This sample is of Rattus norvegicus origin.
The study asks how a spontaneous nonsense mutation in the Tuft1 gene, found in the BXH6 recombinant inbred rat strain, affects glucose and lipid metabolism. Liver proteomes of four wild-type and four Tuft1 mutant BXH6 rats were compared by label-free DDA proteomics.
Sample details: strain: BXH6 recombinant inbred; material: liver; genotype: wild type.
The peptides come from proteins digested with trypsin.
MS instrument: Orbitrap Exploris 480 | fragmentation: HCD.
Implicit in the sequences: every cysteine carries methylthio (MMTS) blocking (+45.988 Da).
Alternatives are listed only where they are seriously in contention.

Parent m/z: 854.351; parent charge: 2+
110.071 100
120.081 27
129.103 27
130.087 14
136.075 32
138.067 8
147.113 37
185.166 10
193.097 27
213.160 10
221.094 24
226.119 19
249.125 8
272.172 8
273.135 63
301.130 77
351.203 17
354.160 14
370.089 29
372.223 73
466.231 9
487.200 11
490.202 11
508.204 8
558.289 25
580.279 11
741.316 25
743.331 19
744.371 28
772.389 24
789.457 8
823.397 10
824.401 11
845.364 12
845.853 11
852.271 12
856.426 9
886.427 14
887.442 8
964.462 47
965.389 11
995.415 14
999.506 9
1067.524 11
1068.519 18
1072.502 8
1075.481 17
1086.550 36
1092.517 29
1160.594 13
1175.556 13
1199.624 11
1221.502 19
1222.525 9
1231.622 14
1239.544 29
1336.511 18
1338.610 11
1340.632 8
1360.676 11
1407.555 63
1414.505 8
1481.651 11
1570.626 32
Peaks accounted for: 110.071 -> immonium H | 301.130 -> b2 | 1407.555 -> y12 | 273.135 -> a2 | 147.113 -> y1 | 1570.626 -> y13 | 136.075 -> immonium Y | 120.081 -> immonium F | 129.103 -> y1-H2O | 1221.502 -> y10 | 743.331 -> y6 | 1336.511 -> y11 | 351.203 -> y3 | 354.160 -> b3-H2O | 130.087 -> y1-NH3 | 852.271 -> b7 | 487.200 -> b4 | 580.279 -> y5 | 466.231 -> y4 | 856.426 -> y7 | 1414.505 -> b12 | 1072.502 -> y9
Best hit: HYADCSEIYNDGFK
Certainty: 90%
Competing matches: nothing close
PTMs: only the fixed ones; Calculated mass: 1706.6705 Da; Share of listed intensity explained: 46%; Bond coverage: 12 of 13; Species: Rattus norvegicus; Residues the ladder does not order: S6-E7